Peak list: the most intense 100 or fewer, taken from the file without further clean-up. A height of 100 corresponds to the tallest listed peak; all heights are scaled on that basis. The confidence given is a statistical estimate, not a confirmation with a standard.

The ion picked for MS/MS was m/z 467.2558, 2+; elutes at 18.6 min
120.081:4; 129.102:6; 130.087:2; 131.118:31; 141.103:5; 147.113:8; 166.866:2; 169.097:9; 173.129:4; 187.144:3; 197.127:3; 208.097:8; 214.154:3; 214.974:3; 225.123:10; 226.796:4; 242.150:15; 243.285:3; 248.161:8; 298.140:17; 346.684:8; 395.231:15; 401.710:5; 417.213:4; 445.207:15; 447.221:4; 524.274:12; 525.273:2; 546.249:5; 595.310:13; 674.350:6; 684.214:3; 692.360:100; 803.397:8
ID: IQPAEFTK (99%)
Modified residues: none
Chemical formula: C43H68N10O13
Monoisotopic mass: 932.4967 Da
Matched intensity: 78%
Bonds covered: 6 of 7
Precursor neutral mass: 932.497 Da
Annotated peaks:
y1 +K	147.113
y2 +T	248.161
y3 +F	395.231
y4 +E	524.274
y5 +A	595.310
y6 +P	692.360
y6++	346.684
b2 +IQ	242.150
y1-H2O	129.102
y1-NH3	130.087
y6-H2O	674.350
y7-NH3	803.397
y7-H2O++	401.710
b2-NH3	225.123
a2	214.154
internal-PA-CO	141.103
internal-PA	169.097
internal-PAE	298.140
internal-PAEF	445.207
immonium F	120.081
y4 M+1	525.273

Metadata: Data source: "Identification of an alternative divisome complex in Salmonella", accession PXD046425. The biological source of the sample is Salmonella enterica subsp. enterica serovar Typhimurium str. SL1344. Conditions of this sample: strain: SL1344; material: membrane protein pull-down; genotype: deletion of PBP3SAL; medium: LB pH 4.6; time: mid-exponential phase; extract: NP-40 solubilised membrane proteins. Peptides were generated by digestion with trypsin. Analysis was carried out on Orbitrap Exploris 240.